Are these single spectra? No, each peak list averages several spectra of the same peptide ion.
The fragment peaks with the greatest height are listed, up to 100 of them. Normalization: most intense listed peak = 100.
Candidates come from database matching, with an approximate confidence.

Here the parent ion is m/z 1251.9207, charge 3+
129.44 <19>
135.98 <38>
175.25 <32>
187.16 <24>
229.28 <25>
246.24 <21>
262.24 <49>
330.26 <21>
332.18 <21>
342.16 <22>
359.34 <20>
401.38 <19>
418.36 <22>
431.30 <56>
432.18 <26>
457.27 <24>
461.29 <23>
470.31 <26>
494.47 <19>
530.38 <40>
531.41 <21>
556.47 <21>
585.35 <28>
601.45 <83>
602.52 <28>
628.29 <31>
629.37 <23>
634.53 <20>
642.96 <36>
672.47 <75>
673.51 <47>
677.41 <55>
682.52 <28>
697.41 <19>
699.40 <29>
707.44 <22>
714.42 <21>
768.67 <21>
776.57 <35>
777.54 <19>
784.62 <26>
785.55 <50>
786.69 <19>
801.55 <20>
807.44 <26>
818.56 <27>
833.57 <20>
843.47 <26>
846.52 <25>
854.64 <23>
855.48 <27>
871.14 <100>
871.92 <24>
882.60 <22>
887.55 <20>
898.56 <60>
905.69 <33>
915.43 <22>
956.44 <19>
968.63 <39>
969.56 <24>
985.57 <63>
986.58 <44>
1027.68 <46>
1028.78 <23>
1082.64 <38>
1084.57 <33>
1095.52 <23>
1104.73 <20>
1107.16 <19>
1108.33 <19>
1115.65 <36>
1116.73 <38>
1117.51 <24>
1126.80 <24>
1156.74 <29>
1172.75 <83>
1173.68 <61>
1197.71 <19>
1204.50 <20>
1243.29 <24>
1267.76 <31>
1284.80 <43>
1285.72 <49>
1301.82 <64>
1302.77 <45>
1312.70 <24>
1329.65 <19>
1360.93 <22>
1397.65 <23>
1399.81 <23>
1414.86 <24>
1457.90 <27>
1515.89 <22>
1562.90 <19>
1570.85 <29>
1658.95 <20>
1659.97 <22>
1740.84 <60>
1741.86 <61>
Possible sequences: {"ASSWHSQALNSDITDITGEPEDDQEELLAAVNAAR": "99%"}
Chemical formula: C157H245N45O62
Calculated monoisotopic mass: 3752.7402 Da
Bonds covered: 19 of 34
Stretches of unproven order: A1-W4, H5-A8, D12-I13, T14-D15, I16-E19, P20-D22, N32-A34
Fragment matches: y1 at 175.25, y2 or b3 at 246.24, y4 at 431.30, y5 at 530.38, b11(2+) at 585.35, y6 at 601.45, y6 iso1 at 602.52, b12(2+) or y12(2+) at 642.96, y7 at 672.47, b13(2+) at 699.40, y8 at 785.55, y8 iso1 at 786.69, b15(2+) at 807.44, b8 at 855.48, y16(2+) at 871.14, y9 at 898.56, b17-18(2+) at 905.69, b9 at 968.63, b9 iso1 at 969.56, y10 at 1027.68, y10 iso1 at 1028.78, b10 at 1082.64, y31(3+) at 1108.33, y11 at 1156.74, y12 at 1284.80, b13 at 1397.65, y13 at 1399.81, y16 at 1740.84, y16 iso1 at 1741.86

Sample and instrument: The sample material stems from Zea mays. The fragmentation method was HCD. Expect fragment mass errors of up to 0.5 m/z.